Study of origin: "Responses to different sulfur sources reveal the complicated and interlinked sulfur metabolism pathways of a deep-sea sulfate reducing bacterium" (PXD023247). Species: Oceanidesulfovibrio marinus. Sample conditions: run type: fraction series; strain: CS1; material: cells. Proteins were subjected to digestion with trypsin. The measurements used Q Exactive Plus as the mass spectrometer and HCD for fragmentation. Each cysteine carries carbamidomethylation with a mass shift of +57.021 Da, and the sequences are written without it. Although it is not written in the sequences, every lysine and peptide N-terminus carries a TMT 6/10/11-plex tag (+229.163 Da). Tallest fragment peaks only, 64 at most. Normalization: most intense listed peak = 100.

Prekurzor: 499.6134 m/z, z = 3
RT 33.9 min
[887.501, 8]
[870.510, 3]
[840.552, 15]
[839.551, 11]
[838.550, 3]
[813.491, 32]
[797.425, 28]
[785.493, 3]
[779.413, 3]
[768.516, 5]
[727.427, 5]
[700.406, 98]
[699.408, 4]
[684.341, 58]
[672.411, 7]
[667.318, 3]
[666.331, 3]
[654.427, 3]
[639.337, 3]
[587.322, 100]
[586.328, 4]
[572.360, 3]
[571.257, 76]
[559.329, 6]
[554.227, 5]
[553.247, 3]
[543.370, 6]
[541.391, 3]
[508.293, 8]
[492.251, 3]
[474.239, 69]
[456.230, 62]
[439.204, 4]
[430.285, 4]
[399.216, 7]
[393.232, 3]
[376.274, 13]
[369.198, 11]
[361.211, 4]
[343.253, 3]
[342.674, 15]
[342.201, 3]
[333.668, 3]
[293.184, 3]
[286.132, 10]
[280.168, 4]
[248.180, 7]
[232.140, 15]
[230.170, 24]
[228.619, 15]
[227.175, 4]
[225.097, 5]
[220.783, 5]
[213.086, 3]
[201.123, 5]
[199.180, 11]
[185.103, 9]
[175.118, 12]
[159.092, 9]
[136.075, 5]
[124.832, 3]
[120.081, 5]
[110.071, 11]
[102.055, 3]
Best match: EDILLLDSHGR
ID confidence: high, 99%
Close rivals: n/a
Mods: only the fixed ones
Elemental formula: C62[13C]4H110N17[15N]O21
Mass error: -0.9 ppm
Matched intensity: 82%
Backbone bonds with an ion: 9 of 10
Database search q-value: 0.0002
Measured neutral mass: 1495.818 Da
Order not shown by the fragments: E1-D2
Fragment matches: 175.118 = y1; 232.140 = y2; 369.198 = y3; 185.103 = y3 2+; 456.230 = y4; 228.619 = y4 2+; 571.257 = y5; 286.132 = y5 2+; 684.341 = y6; 342.674 = y6 2+; 797.425 = y7; 399.216 = y7 2+; 474.239 = b2; 587.322 = b3; 700.406 = b4; 813.491 = b5; 439.204 = y4-NH3; 553.247 = y5-H2O; 554.227 = y5-NH3; 666.331 = y6-H2O; 667.318 = y6-NH3; 333.668 = y6-H2O 2+; 779.413 = y7-H2O; 559.329 = a3; 672.411 = a4; 785.493 = a5; 199.180 = IL-CO internal; 225.097 = SH internal; 227.175 = IL internal; 342.201 = DIL internal; 102.055 = E immonium; 110.071 = H immonium; 230.170 = intact tag